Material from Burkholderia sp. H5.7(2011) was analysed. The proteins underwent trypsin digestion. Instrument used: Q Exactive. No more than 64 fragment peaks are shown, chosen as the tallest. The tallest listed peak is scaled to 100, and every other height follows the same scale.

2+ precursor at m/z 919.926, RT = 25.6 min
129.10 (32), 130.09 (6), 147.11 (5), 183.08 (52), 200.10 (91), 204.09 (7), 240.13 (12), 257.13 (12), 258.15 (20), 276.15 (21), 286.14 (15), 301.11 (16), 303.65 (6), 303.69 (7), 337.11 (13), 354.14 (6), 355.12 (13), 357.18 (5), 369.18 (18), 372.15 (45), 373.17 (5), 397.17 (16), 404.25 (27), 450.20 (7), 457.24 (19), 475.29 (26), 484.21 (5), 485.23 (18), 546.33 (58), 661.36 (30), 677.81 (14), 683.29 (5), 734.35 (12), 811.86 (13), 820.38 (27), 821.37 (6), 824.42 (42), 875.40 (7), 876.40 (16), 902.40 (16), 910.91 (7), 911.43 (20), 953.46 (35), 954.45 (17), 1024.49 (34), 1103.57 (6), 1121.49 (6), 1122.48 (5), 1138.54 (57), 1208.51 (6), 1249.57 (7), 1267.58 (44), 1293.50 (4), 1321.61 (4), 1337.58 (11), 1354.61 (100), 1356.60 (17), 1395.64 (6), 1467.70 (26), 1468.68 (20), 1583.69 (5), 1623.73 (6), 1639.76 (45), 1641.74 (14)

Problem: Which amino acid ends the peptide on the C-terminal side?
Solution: Lysine (K)

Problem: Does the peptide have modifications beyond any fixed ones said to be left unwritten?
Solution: No reportable modification.

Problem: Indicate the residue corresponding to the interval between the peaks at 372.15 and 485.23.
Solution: The spacing comes out at 113.08. That corresponds to leucine or isoleucine (L/I), residue mass 113.08.

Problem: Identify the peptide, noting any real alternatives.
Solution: AQGDLSENAEYDAAKEK
Confidence in the match: 99%
Close rivals: none

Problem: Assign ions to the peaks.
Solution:
129.10 → y1-H2O
130.09 → y1-NH3
147.11 → y1
183.08 → b2-NH3
200.10 → b2
257.13 → b3
258.15 → y2-H2O
276.15 → y2
286.14 → GDL internal
301.11 → QGD internal
354.14 → b4-H2O
355.12 → b4-NH3
372.15 → b4
404.25 → y3
457.24 → a5
475.29 → y4
485.23 → b5
546.33 → y5
661.36 → y6
677.81 → y12^2+
683.29 → b7-H2O
734.35 → y13^2+
811.86 → y15-NH3^2+
820.38 → y15^2+
824.42 → y7
875.40 → y16-H2O^2+
910.91 → prec-H2O^2+
953.46 → y8
1024.49 → y9
1138.54 → y10
1249.57 → y11-H2O
1267.58 → y11
1293.50 → b12
1337.58 → y12-NH3
1354.61 → y12
1467.70 → y13
1639.76 → y15

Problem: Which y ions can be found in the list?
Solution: y1, y2, y3, y4, y5, y6, y7, y8, y9, y10, y11, y12, y13 and y15.

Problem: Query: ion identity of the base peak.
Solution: m/z 1354.61 = y12; the last 12 residues (SENAEYDAAKEK), charge 1+.

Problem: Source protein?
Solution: Transcription elongation factor GreA (greA, A0AA89CDW3, Burkholderia cepacia), residues 38 to 54; the same sequence is also encoded elsewhere (other genes: 1).